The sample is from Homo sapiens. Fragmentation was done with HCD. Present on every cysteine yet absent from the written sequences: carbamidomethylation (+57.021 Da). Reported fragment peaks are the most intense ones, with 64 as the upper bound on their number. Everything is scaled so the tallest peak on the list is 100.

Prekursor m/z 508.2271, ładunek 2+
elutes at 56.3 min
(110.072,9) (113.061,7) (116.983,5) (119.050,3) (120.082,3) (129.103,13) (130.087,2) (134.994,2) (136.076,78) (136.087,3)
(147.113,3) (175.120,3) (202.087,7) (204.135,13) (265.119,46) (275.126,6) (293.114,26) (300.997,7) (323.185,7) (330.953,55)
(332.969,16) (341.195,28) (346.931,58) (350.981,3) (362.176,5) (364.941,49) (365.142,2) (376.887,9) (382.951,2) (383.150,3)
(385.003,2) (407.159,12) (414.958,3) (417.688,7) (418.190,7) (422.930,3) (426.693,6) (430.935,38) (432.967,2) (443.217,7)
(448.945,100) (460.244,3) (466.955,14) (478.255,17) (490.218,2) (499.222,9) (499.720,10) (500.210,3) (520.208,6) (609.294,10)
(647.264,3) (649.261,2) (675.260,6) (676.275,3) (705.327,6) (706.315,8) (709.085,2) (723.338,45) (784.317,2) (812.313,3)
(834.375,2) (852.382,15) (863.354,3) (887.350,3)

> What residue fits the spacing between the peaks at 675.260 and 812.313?
The interval measures 137.053 and matches histidine (H), residue mass 137.059.

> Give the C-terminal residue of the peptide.
Lysine, symbol K.

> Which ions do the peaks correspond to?
y1 +K = 147.113; y2 +G = 204.135; y3 +H = 341.195; y4 +H = 478.255; y5 +M = 609.294; y6 +N = 723.338; y6^2+ = 362.176; y7 +E = 852.382; y7^2+ = 426.693; b2 +YE = 293.114; b3 +N = 407.159; b5 +MH = 675.260; b6 +H = 812.313; y1-H2O = 129.103; y1-NH3 = 130.087; y3-H2O = 323.185; y4-H2O = 460.244; y6-NH3 = 706.315; y7-H2O = 834.375; y7-H2O^2+ = 417.688; a2 = 265.119; a5 = 647.264; precursor-H2O^2+ = 499.222; int(HH) = 275.126; int(NMH) = 383.150; int(NMHH) = 520.208; immonium H = 110.072; immonium Y = 136.076; y7-H2O^2+ iso1 = 418.190; precursor-H2O^2+ iso1 = 499.720

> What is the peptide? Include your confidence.
YENMHHGK (99%)

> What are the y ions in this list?
y1, y2, y3, y4, y5, y6 and y7.

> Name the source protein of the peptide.
MAP kinase-activated protein kinase 3 (MAPKAPK3, Q16644), residues 104 to 111.